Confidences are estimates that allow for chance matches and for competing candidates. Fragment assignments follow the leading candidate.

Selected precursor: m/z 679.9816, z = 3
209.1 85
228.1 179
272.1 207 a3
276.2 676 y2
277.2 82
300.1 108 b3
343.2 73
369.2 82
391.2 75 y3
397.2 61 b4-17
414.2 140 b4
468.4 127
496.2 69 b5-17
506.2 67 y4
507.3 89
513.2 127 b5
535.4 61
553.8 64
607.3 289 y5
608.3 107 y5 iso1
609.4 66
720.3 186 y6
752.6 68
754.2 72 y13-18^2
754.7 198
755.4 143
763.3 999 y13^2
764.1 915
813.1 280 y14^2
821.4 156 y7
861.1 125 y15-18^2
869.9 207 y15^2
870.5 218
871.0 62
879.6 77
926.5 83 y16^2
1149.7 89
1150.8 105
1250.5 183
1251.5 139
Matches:
1. ADLNVPLDDNQTITDDTR, carrying a sodium ion in place of a proton (+21.982 Da) at an undetermined site (confidence 90%)
Organism: Arabidopsis thaliana
Neutral mass: 2036.923 Da

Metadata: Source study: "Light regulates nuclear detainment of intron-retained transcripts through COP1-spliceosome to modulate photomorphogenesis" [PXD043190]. In terms of species, the sample is from Arabidopsis thaliana. Peptides were produced with trypsin as the protease. Mass spectrometer: Orbitrap Fusion. Fragmentation method: HCD. MS2 resolution: low (0.5 m/z tolerance).